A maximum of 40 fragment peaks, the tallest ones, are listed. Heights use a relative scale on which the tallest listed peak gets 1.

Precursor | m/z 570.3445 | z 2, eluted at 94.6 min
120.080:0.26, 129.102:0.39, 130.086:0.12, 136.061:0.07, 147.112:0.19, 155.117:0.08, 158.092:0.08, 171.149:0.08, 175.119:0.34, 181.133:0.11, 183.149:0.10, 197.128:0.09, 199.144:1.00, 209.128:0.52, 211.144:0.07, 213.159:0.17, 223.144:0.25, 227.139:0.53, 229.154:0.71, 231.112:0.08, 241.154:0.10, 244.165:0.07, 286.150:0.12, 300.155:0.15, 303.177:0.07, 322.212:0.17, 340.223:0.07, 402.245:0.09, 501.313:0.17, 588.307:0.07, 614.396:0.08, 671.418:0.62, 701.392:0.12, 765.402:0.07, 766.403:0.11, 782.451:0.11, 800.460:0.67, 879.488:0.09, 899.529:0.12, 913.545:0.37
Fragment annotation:
y1 +R: 175.119
y2 +Q: 303.177
y3 +V: 402.245
y4 +V: 501.313
y5 +I: 614.396
y6 +G: 671.418
y7 +E: 800.460
y8 +L: 913.545
b2 +[Delta:H(2)C(2)]-LS: 227.139
b3 +L: 340.223
y1-NH3: 158.092
y2-NH3: 286.150
y7-H2O: 782.451
b2-H2O: 209.128
b3-H2O: 322.212
a2: 199.144
int. IV: 213.159
int. LEG: 300.155
What it could be:
1) [Delta:H(2)C(2)]-LSLEGIVVQR 85%
Modifications: an acetaldehyde adduct on the N-terminus
Monoisotopic mass: 1138.6710 Da
Mass error: +3.0 ppm
Share of listed intensity explained: 62%
Bond coverage: 8 of 9
Protein's organism: Homo sapiens
Residues the ladder does not order: L1-S2

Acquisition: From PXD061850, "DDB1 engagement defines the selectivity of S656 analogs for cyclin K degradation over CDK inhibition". The material is from Homo sapiens. Recorded for this sample: strain: OCI-AML5; material: cells. Protease for the digest: trypsin. Tandem mass spectra were obtained on Q Exactive HF by means of HCD fragmentation.